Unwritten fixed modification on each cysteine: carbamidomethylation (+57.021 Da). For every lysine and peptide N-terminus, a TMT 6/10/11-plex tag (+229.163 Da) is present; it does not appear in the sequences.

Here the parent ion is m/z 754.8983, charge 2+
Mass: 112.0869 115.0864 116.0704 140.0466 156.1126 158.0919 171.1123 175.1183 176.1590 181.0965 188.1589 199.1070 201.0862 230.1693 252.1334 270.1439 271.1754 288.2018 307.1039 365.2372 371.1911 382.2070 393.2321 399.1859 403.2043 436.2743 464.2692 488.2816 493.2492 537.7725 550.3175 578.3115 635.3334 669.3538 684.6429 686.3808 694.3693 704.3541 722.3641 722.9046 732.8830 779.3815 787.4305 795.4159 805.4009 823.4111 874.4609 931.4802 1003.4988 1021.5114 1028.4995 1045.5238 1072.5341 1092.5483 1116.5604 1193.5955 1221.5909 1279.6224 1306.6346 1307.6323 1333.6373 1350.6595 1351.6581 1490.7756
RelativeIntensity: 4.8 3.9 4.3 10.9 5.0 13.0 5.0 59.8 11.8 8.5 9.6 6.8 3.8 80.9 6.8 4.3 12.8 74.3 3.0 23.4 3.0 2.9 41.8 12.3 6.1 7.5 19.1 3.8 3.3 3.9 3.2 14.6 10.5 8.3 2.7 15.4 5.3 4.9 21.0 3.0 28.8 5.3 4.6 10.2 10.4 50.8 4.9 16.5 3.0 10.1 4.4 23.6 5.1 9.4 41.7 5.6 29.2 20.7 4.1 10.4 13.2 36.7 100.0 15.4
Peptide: YANGSTPTAELR
Probability: 99%
Alternative assignments: none in contention
Monoisotopic mass: 1507.7834 Da; Error: -0.9 ppm; Bonds covered: 10 of 11; Protein: succinate dehydrogenase (NEMVEDRAFT_v1g113343, A7SCJ3); Protein positions: 482-493
Ion assignments: 175.1183 (y1 +R); 288.2018 (y2 +L); 488.2816 (y4 +AE); 686.3808 (y6 +PT); 787.4305 (y7 +T); 874.4609 (y8 +S); 931.4802 (y9 +G); 1045.5238 (y10 +N); 1116.5604 (y11 +A); 393.2321 (b1 +Y); 464.2692 (b2 +A); 578.3115 (b3 +N); 635.3334 (b4 +G); 722.3641 (b5 +S); 823.4111 (b6 +T); 1021.5114 (b8 +PT); 1092.5483 (b9 +A); 1221.5909 (b10 +E); 158.0919 (y1-NH3); 271.1754 (y2-NH3); 669.3538 (y6-NH3); 1028.4995 (y10-NH3); 704.3541 (b5-H2O); 805.4009 (b6-H2O); 1003.4988 (b8-H2O); 365.2372 (a1); 436.2743 (a2); 550.3175 (a3); 694.3693 (a5); 795.4159 (a6); 1193.5955 (a10); 171.1123 (int(TP-CO)); 181.0965 (int(TP-H2O)); 199.1070 (int(TP)); 201.0862 (int(AE)); 252.1334 (int(PTA-H2O)); 270.1439 (int(PTA)); 371.1911 (int(TPTA)); 399.1859 (int(PTAE)); 112.0869 (immonium R-NH3); 230.1693 (cleaved tag)

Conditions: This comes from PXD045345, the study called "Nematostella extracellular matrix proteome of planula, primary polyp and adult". The specimen is from Nematostella vectensis. Sample details: material: decellularized mesoglea (extracellular matrix). Protein cleavage by trypsin. What were the spectra measured on? Q Exactive.